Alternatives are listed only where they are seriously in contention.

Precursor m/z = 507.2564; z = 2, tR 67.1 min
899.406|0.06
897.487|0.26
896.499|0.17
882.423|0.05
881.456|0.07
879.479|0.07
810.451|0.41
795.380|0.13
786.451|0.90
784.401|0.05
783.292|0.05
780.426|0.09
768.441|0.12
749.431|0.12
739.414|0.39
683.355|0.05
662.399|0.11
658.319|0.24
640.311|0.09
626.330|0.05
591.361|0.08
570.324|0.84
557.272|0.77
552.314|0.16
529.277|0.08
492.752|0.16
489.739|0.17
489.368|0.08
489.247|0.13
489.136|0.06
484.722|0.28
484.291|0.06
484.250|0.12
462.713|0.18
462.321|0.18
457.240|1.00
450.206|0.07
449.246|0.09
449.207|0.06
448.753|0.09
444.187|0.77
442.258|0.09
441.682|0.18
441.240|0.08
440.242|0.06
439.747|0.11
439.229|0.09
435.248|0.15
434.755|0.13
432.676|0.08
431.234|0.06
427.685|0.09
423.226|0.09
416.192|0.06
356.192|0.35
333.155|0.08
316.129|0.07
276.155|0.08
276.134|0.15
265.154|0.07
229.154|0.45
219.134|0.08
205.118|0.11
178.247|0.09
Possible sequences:
1. (-17.03)-QGFQLTHSL (confidence 99%)
Modifications: cyclisation to pyroglutamate on the N-terminus
Monoisotopic mass: 1012.4978 Da
Share of listed intensity explained: 43%
Bonds covered: 6 of 8
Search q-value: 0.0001
Measured neutral mass: 1012.498 Da
Ions assigned: 219.13 [y2]; 356.19 [y3]; 457.24 [y4]; 570.32 [y5]; 423.23 [y7^2]; 316.13 [b3]; 444.19 [b4]; 557.27 [b5]; 658.32 [b6]; 795.38 [b7]; 439.23 [y4-18]; 552.31 [y5-18]; 640.31 [b6-18]; 416.19 [a4]; 529.28 [a5]; 276.13 [int FQ]; 333.16 [int GFQ]
Likely interfering peptide: FLDHIIASV/2 at m/z 507.78, with 205.12 [y2]; 276.16 [y3]; 626.33 [b5]; 739.41 [b6]; 810.45 [b7]; 897.49 [b8]

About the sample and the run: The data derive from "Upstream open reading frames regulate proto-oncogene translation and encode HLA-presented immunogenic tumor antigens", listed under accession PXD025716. Biological source: Homo sapiens. Recorded for this sample: material: CD34-enriched hematopoietic progenitor cells from mobilized blood; clinical group: benign (no hematological malignancy); extract: HLA class I peptides (W6/32 immunoaffinity); method: nano-LC-MS/MS, Orbitrap Fusion Lumos, CID, positive. No protease was used to prepare these peptides. Acquired with CID fragmentation.